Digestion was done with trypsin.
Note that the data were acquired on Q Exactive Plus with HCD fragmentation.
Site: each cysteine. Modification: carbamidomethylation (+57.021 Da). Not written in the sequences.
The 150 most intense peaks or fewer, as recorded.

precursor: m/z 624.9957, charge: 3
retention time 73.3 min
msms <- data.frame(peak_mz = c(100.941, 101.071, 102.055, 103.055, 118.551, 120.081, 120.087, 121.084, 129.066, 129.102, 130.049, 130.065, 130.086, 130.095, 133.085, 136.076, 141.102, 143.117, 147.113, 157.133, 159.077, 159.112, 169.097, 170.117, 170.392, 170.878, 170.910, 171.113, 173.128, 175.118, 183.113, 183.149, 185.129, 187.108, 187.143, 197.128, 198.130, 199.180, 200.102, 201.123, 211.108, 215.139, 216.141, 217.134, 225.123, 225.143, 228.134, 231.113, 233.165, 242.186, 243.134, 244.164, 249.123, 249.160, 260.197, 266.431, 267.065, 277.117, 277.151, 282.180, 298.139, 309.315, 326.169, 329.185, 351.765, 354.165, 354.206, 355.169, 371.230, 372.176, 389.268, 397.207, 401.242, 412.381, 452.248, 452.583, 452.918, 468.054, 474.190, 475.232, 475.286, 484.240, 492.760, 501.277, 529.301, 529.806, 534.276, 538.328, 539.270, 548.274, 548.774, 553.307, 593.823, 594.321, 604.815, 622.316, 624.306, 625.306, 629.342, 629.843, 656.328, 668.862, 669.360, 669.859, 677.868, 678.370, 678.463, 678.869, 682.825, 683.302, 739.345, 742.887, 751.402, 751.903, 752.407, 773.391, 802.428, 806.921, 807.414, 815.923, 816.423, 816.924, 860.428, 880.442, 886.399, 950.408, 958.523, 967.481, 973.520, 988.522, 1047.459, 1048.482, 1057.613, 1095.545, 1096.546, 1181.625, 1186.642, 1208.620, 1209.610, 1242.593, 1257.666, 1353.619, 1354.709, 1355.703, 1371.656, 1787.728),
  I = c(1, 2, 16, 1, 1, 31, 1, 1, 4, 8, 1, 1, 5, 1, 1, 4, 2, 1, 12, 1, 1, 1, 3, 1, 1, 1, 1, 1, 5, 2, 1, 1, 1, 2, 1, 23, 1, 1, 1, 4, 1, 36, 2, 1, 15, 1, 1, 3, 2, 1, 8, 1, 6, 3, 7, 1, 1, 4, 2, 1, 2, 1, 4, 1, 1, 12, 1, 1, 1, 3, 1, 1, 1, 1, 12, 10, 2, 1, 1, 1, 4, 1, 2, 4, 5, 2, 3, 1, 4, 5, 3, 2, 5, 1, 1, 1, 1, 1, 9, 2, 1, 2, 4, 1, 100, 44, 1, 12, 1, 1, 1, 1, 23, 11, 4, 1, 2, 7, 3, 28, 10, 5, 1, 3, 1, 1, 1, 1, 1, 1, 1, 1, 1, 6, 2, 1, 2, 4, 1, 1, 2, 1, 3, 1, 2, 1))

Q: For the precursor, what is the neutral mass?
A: The value is 1871.965 Da, the product of (m/z − 1.00728) and 3.

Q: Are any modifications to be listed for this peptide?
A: No modifications to list.

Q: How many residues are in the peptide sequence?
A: 16 residues long.

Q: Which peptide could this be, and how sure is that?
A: EIEFPAEVRPTESQLK
Chance of being right: 99%

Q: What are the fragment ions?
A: y_12++ = 677.868; y_12++ iso1 = 678.370; a_2 = 215.139; imm F = 120.081; y_14++ = 815.923; y_13++ = 751.402; a_1 = 102.055; b_2-H2O = 225.123; b_3-H2O = 354.165; y_12++ iso2 = 678.869; y_1 = 147.113; y_13++ iso1 = 751.903; y_14++ iso1 = 816.423; y_11++ = 629.342; y_1-H2O = 129.102; b_2 = 243.134; y_14-H2O++ = 806.921; y_2 = 260.197; internal-EF-CO = 249.123; y_9++ = 529.301; y_1-NH3 = 130.086; y_14++ iso2 = 816.924; y_10++ = 593.823; internal-EF = 277.117; y_12-NH3++ = 669.360; y_4 = 475.286; y_13++ iso2 = 752.407; b_3 = 372.176; internal-PA = 169.097; internal-PAE = 298.139; imm Q = 101.071; y_11++ iso1 = 629.843; y_12-H2O++ = 668.862; internal-PA-CO = 141.102; y_7 = 802.428; y_10 = 1186.642; y_9++ iso1 = 529.806; a_2 iso1 = 216.141; internal-PAEVR = 553.307; y_11 = 1257.666; b_3-H2O iso1 = 355.169; y_12-NH3++ iso1 = 669.859; imm F iso1 = 121.084; y_13-NH3++ = 742.887; y_10++ iso1 = 594.321; y_8 = 958.523; y_2-H2O = 242.186; y_3-NH3 = 371.230; internal-PAEV = 397.207

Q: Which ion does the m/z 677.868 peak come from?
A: m/z 677.868 is due to y_12++, that is, the last 12 residues (PAEVRPTESQLK), charge 2+.